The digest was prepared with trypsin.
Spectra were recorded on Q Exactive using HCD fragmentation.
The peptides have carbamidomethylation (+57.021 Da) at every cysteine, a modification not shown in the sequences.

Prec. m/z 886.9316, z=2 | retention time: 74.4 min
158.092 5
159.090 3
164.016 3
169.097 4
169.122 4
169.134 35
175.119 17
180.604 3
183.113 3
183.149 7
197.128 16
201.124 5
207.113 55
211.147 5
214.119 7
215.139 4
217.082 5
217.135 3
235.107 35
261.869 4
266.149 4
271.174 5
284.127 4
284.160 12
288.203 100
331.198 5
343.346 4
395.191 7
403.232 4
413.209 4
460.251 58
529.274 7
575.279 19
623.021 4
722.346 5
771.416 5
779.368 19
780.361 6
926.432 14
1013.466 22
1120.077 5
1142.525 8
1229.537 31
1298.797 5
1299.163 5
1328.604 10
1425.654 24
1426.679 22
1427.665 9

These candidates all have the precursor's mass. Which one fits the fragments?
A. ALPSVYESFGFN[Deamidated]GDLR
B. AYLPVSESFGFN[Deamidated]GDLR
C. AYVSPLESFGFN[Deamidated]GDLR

B, i.e. AYLPVSESFGFN[Deamidated]GDLR. Ion types: b and y; matched: 10 for A, 13 for B and 11 for C.

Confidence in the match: firm, 99%
Peaks accounted for: {"175.12": "y1", "288.20": "y2", "403.23": "y3", "460.25": "y4", "575.28": "y5", "722.35": "y6", "779.37": "y7", "926.43": "y8", "1013.47": "y9", "1229.54": "y11", "1328.60": "y12", "1425.65": "y13", "235.11": "b2", "158.09": "y1-NH3", "271.17": "y2-NH3", "207.11": "a2", "169.13": "int PV-CO", "197.13": "int PV", "217.08": "int SE", "266.15": "int PVS-H2O", "284.16": "int PVS"}